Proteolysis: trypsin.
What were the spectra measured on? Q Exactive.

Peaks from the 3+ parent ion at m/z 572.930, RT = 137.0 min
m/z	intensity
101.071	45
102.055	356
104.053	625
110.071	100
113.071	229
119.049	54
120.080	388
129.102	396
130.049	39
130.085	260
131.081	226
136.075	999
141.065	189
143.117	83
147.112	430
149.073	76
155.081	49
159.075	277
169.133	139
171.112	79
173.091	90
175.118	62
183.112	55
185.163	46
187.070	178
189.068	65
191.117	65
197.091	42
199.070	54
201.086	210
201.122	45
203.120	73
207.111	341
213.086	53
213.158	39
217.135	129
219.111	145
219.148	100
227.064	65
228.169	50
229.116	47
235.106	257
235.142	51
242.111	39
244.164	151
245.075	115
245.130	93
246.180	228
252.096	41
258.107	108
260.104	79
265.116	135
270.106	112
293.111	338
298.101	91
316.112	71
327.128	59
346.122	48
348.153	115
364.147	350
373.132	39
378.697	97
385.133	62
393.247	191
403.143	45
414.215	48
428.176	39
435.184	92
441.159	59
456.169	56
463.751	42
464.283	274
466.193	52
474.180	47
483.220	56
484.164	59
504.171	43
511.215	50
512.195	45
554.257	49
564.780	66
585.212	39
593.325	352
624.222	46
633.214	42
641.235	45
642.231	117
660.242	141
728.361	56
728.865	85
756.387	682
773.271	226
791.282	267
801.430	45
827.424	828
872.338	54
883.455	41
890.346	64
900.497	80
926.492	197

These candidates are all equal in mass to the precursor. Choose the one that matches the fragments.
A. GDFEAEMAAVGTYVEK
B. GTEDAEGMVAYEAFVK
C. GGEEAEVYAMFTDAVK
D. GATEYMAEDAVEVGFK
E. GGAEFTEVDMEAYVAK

B, i.e. GTEDAEGMVAYEAFVK. Counting the matched b and y ions gives 1 for A, 17 for B, 3 for C, 1 for D and 1 for E.

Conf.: near certain, 99%
Ion assignments: 147.112 -> y1, 246.180 -> y2, 393.247 -> y3, 464.283 -> y4, 593.325 -> y5, 756.387 -> y6, 378.697 -> y6(2+), 827.424 -> y7, 414.215 -> y7(2+), 926.492 -> y8, 463.751 -> y8(2+), 159.075 -> b2, 403.143 -> b4, 474.180 -> b5, 660.242 -> b7, 791.282 -> b8, 890.346 -> b9, 129.102 -> y1-18, 130.085 -> y1-17, 228.169 -> y2-18, 141.065 -> b2-18, 270.106 -> b3-18, 385.133 -> b4-18, 456.169 -> b5-18, 585.212 -> b6-18, 642.231 -> b7-18, 773.271 -> b8-18, 872.338 -> b9-18, 131.081 -> a2, 143.117 -> int VA-28, 171.112 -> int VA, 173.091 -> int AE-28, 187.070 -> int DA, 189.068 -> int GM, 191.117 -> int AF-28, 201.086 -> int AE, 207.111 -> int AY-28, 219.111 -> int AF, 227.064 -> int ED-18, 235.106 -> int AY, 245.075 -> int ED, 258.107 -> int AEG, 265.116 -> int YE-28, 293.111 -> int YE, 298.101 -> int EDA-18, 316.112 -> int EDA, 346.122 -> int TED, 348.153 -> int EAF, 364.147 -> int AYE, 373.132 -> int DAEG, 435.184 -> int AYEA, 511.215 -> int YEAF, 102.055 -> E immonium, 104.053 -> M immonium, 120.080 -> F immonium, 136.075 -> Y immonium